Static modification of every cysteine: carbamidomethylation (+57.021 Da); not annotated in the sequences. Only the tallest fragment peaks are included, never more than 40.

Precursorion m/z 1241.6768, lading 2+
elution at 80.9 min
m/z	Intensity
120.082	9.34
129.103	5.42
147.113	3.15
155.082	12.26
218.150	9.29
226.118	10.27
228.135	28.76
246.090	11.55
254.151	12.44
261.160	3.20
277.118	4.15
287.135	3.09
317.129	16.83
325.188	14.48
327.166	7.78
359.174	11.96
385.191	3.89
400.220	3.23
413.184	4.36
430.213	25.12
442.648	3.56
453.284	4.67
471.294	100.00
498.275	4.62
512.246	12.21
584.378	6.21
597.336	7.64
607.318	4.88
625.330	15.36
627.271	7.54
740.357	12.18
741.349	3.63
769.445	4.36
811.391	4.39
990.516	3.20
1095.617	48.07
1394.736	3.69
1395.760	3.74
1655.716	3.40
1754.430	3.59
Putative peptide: INMALFEGLVAIDPQTGGAIPGVAK, 90%
Mods: none
Monoisotopic mass: 2481.3301 Da
Precursor mass error: +3.6 ppm
Bond coverage: 8 of 24
Precursor neutral mass: 2481.339 Da
Matched peaks:
* 147.113 = y1
* 218.150 = y2
* 471.294 = y5
* 584.378 = y6
* 1095.617 = y12
* 228.135 = b2
* 359.174 = b3
* 430.213 = b4
* 129.103 = y1-H2O
* 413.184 = b4-NH3
* 155.082 = internal-PG
* 226.118 = internal-PQ
* 246.090 = internal-NM
* 254.151 = internal-PGV
* 261.160 = internal-LF
* 277.118 = internal-FE
* 287.135 = internal-QTG
* 317.129 = internal-NMA
* 325.188 = internal-PGVA
* 327.166 = internal-PQT
* 512.246 = internal-PQTGGA
* 120.082 = imm F

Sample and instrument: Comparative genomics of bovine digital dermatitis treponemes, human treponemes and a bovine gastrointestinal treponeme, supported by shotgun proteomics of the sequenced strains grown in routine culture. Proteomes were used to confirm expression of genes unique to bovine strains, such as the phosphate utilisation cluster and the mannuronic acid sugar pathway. Sample conditions: material: cell pellet. Digestion protease: trypsin. Data were collected on Q Exactive.